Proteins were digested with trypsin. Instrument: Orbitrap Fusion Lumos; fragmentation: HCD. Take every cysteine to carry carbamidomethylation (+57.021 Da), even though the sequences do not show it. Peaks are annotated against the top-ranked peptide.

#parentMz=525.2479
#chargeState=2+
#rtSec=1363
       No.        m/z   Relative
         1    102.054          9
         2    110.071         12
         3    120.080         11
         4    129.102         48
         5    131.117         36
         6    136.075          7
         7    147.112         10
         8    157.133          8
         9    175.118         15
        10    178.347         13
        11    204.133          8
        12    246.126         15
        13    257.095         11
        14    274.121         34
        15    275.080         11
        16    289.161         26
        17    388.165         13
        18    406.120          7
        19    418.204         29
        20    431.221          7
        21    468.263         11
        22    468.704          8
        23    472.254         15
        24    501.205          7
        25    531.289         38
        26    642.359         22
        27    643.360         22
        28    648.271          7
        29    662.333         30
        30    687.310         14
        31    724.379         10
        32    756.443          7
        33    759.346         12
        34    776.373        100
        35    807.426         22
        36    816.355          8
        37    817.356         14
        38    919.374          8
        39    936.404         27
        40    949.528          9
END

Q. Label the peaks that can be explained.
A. 175.12 = y1 +R, 289.16 = y3 +GG, 418.20 = y4 +E, 531.29 = y5 +L, 662.33 = y6 +M, 776.37 = y7 +N, 936.40 = y8 +C, 468.70 = y8^2+, 274.12 = b2 +LC, 388.17 = b3 +N, 759.35 = y7-NH3, 919.37 = y8-NH3, 246.13 = a2, 275.08 = internal-CN, 406.12 = internal-CNM, 102.05 = imm. E

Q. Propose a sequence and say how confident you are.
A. LCNMLEGGR, 99%